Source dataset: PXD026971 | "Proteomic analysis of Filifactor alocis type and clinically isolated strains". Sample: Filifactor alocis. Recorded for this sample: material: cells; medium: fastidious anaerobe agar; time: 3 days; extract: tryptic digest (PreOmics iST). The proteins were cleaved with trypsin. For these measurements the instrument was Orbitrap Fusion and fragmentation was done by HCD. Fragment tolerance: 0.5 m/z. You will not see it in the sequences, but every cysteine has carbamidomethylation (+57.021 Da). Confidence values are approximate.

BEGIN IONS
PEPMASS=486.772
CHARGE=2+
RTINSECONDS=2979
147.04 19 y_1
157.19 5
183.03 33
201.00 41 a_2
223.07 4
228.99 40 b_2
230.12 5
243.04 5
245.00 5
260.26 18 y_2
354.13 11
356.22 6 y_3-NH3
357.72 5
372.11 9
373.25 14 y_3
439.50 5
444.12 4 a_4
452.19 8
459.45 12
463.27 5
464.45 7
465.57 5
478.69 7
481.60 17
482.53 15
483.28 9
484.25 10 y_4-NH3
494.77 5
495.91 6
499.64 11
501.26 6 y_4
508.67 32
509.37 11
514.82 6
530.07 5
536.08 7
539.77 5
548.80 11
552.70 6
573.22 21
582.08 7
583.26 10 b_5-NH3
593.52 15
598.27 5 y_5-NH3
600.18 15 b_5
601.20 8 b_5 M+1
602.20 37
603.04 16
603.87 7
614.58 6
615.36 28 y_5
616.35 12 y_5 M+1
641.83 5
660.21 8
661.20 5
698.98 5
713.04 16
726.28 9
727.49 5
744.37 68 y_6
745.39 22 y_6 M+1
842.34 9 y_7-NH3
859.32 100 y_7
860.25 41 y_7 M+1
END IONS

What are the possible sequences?
#1 LDENQLLK	99%

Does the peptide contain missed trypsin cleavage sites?
None present.

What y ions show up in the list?
y1, y2, y3, y4, y5, y6 and y7.

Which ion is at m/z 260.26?
The ion y_2 accounts for m/z 260.26: the last 2 residues (LK), charge 1+.